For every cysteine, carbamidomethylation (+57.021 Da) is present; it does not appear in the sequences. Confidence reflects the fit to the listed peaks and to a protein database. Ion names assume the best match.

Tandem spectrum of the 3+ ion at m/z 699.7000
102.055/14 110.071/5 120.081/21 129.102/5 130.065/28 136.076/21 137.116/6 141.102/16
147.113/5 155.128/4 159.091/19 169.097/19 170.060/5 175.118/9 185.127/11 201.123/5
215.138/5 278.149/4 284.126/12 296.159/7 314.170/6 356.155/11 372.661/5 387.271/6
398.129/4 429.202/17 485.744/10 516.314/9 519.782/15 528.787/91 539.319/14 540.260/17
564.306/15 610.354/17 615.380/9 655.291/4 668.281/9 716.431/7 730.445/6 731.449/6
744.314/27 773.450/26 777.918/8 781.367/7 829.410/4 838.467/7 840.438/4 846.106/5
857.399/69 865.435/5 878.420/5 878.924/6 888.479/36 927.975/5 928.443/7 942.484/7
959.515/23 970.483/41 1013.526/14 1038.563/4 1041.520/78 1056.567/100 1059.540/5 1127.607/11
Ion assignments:
- y1 +R, 175.12
- y3 +LV, 387.27
- y4 +E, 516.31
- y5 +V, 615.38
- y6 +T, 716.43
- y7 +G, 773.45
- y8 +D, 888.48
- y9 +A, 959.52
- y10 +P, 1056.57
- y10^2, 528.79
- y11 +A, 1127.61
- y11^2, 564.31
- y18^2, 1013.53
- b6, 744.31
- b6^2, 372.66
- b7 +L, 857.40
- b7^2, 429.20
- b8 +L, 970.48
- b8^2, 485.74
- b9 +A, 1041.52
- y9-NH3, 942.48
- y10-H2O, 1038.56
- y10-H2O^2, 519.78
- int(AP-CO), 141.10
- int(AP), 169.10
- int(LA), 185.13
- int(TV), 201.12
- int(PAD), 284.13
- E immonium, 102.06
Top candidate: AREQ[Deamidated]EELLAPADGTVELVR - 99%
Modifications: deamidation on Q4 | Intensity explained: 70% | Source protein: Thymidine phosphorylase (TYMP, P19971) | Location: 375-393 | Organism: Homo sapiens | Order taken from the database: R2-E6, L17-V18

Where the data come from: The biological material was derived from Homo sapiens. The proteins had been digested by trypsin. Fragmentation type: HCD.